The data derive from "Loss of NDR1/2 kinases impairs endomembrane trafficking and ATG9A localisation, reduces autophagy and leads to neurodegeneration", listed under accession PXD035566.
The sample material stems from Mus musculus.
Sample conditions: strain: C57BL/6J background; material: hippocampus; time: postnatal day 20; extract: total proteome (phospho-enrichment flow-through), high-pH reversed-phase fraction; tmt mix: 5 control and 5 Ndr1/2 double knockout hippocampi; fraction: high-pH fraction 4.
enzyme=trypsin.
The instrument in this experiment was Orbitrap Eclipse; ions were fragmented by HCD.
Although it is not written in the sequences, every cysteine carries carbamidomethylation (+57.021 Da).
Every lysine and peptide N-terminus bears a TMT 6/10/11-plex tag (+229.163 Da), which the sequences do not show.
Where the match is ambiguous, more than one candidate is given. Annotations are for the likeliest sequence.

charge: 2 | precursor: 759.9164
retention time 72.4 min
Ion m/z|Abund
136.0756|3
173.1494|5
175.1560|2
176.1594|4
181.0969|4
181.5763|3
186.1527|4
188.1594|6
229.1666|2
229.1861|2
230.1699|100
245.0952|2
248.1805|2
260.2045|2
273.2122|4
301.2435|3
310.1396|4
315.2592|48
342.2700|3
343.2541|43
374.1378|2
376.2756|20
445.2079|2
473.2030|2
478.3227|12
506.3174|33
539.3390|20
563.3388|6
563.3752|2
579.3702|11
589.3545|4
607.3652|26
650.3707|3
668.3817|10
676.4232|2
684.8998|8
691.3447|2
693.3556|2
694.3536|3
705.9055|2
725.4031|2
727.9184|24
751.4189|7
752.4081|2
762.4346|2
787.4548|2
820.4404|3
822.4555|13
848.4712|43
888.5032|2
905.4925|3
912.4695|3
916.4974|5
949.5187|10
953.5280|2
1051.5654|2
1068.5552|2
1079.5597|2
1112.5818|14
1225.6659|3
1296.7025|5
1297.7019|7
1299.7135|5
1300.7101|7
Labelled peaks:
376.2756  y1
539.3390  y2
668.3817  y3
912.4695  y5
343.2541  b1
506.3174  b2
607.3652  b3
650.3707  y3-H2O
751.4189  y4-CH4SO
848.4712  y5-CH4SO
949.5187  y6-CH4SO
1112.5818  y7-CH4SO
589.3545  b3-H2O
787.4548  b5-CH4SO
916.4974  b6-CH4SO
1079.5597  b7-CH4SO
315.2592  a1
478.3227  a2
579.3702  a3
727.9184  p-CH4SO^2
245.0952  internal PM[Oxidation]
374.1378  internal PM[Oxidation]E
136.0756  imm(Y)
230.1699  intact tag
Likeliest peptide: IYTPM[Oxidation]EYK
Certainty: confident, 99%
Modified residues: oxidation on M5
Formula: C65[13C]8H113N11[15N]2O19S
Theoretical neutral mass: 1517.8205 Da
Mass error: -1.5 ppm
Matched intensity: 76%
Backbone bonds with an ion: 6 of 7
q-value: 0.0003
Source protein: Isocitrate dehydrogenase [NAD] subunit, mitochondrial (Idh3b, Q91VA7)
Protein's organism: Mus musculus
Measured neutral mass: 1517.818 Da
Order not fixed by the main ion series: P4-M5